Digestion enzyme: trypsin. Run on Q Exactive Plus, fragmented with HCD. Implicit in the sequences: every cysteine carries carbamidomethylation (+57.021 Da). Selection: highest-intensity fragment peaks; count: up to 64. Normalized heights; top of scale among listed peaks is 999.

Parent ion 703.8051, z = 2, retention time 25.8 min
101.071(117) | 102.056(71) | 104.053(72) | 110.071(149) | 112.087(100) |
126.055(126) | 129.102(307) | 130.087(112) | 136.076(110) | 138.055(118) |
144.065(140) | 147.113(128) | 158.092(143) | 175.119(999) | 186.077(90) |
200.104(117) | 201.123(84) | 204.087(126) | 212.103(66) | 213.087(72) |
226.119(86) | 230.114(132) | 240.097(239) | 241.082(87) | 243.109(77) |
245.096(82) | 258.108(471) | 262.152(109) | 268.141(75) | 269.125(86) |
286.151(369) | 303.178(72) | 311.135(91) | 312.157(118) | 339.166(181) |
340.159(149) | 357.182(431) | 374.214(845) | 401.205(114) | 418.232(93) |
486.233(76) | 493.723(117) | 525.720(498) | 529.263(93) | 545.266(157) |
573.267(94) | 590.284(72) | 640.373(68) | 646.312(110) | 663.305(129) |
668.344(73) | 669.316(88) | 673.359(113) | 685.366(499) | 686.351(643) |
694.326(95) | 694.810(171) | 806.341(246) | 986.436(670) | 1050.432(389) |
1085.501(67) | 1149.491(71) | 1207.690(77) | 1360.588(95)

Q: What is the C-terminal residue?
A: R (arginine).

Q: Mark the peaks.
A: {"175.12": "y1", "262.15": "y2", "545.27": "y5", "646.31": "y6", "806.34": "y7", "1050.43": "y9", "525.72": "y9++", "1149.49": "y10", "258.11": "b2", "357.18": "b3", "158.09": "y1-NH3", "986.44": "y9-CH4SO", "493.72": "y9-CH4SO++", "1085.50": "y10-CH4SO", "240.10": "b2-H2O", "241.08": "b2-NH3", "339.17": "b3-H2O", "101.07": "a1", "230.11": "a2", "694.81": "precursor-H2O++", "102.06": "immonium E", "104.05": "immonium M", "112.09": "immonium R-NH3"}

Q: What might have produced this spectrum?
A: QEVPM(ox)CTGPESR
Estimated confidence: 99%
Not ruled out: none

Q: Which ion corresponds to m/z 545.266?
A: m/z 545.266: y5, the last 5 residues (GPESR), charge 1+.

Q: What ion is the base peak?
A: At m/z 175.119 the ion is y1, which denotes the last residue (R), charge 1+.

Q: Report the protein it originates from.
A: Constitutive coactivator of peroxisome proliferator-activated receptor gamma (FAM120B, Q96EK7), residues 351 to 362.